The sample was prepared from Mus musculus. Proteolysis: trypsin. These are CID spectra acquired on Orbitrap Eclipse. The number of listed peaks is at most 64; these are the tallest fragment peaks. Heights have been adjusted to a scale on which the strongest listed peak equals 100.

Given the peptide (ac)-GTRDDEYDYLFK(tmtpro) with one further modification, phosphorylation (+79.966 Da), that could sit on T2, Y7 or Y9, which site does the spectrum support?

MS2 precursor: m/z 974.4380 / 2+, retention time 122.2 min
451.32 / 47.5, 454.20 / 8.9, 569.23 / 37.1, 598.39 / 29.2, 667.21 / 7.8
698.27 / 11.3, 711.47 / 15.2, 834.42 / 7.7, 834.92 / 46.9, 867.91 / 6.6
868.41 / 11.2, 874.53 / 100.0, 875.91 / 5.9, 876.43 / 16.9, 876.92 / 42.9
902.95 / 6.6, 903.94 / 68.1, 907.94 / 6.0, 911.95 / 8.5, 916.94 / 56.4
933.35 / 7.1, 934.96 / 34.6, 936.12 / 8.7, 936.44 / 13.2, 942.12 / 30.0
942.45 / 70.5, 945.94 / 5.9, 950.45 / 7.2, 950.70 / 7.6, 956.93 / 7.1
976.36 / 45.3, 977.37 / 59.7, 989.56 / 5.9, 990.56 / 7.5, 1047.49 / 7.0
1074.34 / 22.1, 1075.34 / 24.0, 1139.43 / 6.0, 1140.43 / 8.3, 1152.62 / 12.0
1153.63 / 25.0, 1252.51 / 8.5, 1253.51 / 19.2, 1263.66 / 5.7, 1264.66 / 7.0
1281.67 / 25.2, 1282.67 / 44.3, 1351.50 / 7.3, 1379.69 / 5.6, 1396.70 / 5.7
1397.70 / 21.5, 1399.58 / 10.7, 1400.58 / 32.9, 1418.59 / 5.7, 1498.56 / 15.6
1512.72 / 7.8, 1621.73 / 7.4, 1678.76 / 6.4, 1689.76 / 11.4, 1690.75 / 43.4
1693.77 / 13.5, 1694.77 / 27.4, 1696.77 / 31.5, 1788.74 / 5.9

(ac)-GT(ph)RDDEYDYLFK(tmtpro), with T2 as the site. T2, not Y7, is consistent with b5 at 667.21, y6 at 1152.62 and y7 at 1281.67. There is a fit between y4 at 874.53, b8 at 1074.34 and y7 at 1281.67 and T2, and none between y4 at 874.53, b8 at 1074.34 and y7 at 1281.67 and Y9.

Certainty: almost certain, 99%
Peak labels:
ion	m/z
y1	451.32
b4-98	454.20
b5-98	569.23
y2	598.39
b5	667.21
b6-98	698.27
y3	711.47
y10^2	834.42
y4	874.53
b8-98	976.36
y5	989.56
b8	1074.34
b8+i	1075.34
b9-98	1139.43
b9-98+i	1140.43
y6	1152.62
b10-98	1252.51
y7-18	1263.66
y7-18+i	1264.66
y7	1281.67
y8	1396.70
b11-98	1399.58